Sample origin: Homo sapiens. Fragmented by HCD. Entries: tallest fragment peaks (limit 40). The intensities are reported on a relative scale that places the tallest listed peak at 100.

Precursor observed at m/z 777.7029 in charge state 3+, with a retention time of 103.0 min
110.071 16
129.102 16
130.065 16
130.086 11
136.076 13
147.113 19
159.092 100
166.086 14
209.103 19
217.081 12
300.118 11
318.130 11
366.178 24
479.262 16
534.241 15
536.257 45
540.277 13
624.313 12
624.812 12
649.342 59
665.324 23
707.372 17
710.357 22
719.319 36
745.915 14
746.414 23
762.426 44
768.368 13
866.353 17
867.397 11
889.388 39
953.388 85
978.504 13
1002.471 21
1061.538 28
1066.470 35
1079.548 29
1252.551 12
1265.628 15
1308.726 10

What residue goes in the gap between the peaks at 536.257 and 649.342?
The spacing of 113.085 matches leucine or isoleucine (L/I), whose residue mass is 113.084.

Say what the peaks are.
110.071 [immonium H]; 129.102 [y1-H2O]; 130.086 [y1-NH3]; 147.113 [y1]; 159.092 [immonium W]; 209.103 [b2]; 217.081 [int TD]; 300.118 [int TDT-H2O]; 318.130 [int TDT]; 534.241 [y4]; 536.257 [b6]; 540.277 [b11²⁺]; 624.313 [b12-H2O²⁺]; 624.812 [b12-H2O²⁺ isotope]; 649.342 [b7]; 719.319 [y6]; 762.426 [b8]; 866.353 [y7]; 889.388 [y8-CH4SO]; 953.388 [y8]; 978.504 [b10]; 1002.471 [y9-CH4SO]; 1061.538 [b11-H2O]; 1066.470 [y9]; 1079.548 [b11]; 1252.551 [y10]; 1265.628 [b12]

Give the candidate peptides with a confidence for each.
AHGGNVLITDTWISM[Oxidation]GQEEEK (99%)